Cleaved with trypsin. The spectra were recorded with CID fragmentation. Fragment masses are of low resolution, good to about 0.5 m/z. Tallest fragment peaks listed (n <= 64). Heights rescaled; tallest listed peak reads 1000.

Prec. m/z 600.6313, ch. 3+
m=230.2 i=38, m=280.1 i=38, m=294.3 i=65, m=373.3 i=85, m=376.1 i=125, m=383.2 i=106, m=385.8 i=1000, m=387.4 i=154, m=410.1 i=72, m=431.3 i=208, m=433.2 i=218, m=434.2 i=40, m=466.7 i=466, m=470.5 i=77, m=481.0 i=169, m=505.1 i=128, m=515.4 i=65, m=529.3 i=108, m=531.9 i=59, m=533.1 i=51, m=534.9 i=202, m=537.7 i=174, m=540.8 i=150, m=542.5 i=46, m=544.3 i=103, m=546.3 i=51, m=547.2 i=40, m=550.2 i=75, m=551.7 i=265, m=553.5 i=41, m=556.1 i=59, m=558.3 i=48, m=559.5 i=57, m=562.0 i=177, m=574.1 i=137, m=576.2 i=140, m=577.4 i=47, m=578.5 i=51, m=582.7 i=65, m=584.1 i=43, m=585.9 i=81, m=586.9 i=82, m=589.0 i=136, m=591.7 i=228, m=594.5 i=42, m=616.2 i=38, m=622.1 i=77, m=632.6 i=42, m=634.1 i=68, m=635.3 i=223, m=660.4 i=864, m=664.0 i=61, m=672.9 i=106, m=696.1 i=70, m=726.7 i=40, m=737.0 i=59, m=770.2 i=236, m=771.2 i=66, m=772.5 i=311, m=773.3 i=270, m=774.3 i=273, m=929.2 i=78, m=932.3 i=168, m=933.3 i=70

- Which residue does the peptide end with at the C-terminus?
  Lysine (K).

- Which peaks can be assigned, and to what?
  376.1,y(1)
505.1,y(2)
576.2,y(3)
770.2,y(5)
385.8,y(5) 2+
540.8,y(9) 2+
660.4,y(12) 2+
410.1,b(3)
481.0,b(4)
558.3,y(3)-H2O
622.1,b(7)-H3PO4
431.3,b(10)-H3PO4 2+
932.3,b(11)-H3PO4
466.7,b(11)-H3PO4 2+
771.2,y(5) isotope
933.3,b(11)-H3PO4 isotope

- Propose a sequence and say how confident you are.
  #1 [Acetyl]-S[Phospho]EAAPAAPAAAPPAEK[TMT6plex] [0.99]